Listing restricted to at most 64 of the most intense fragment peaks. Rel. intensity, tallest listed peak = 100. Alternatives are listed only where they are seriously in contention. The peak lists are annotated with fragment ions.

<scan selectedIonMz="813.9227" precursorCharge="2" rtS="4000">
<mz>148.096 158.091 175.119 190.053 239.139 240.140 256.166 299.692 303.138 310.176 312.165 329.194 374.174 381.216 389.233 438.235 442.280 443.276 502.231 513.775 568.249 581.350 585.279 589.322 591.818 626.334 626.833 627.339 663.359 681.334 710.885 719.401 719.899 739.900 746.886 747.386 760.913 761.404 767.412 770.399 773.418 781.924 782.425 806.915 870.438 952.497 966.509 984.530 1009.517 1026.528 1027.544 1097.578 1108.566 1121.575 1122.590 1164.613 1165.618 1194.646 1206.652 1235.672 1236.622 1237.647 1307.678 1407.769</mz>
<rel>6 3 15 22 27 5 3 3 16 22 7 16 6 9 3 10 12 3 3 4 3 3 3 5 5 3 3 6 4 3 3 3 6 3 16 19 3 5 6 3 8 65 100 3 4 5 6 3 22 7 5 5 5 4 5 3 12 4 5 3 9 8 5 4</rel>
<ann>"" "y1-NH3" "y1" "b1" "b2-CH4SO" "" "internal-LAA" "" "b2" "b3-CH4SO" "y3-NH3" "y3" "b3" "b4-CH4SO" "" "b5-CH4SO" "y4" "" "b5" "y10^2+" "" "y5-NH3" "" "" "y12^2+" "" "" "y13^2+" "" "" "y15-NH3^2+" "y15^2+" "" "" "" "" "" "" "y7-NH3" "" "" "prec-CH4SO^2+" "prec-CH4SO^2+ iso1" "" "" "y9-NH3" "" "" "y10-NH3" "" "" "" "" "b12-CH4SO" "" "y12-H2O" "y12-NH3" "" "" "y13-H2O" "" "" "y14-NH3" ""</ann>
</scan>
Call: (+42.01)-M(+15.99)LAAGVGGQGERLPGR
Estimated confidence: 99%
Other contenders: none close
PTMs: acetylation on the N-terminus and oxidation on M1; Monoisotopic mass: 1625.8308 Da; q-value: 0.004

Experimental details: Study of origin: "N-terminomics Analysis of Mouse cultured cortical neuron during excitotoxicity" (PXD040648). organism=Mus musculus. Recorded for this sample: strain: C57BL/6; material: primary cortical neurons (embryonic, 7 days in vitro); medium: neurobasal medium with B27; extract: N-terminal peptide enrichment (TAILS); fraction: fraction 1. The digest was prepared with trypsin. The instrument in this experiment was LTQ Orbitrap; ions were fragmented by HCD.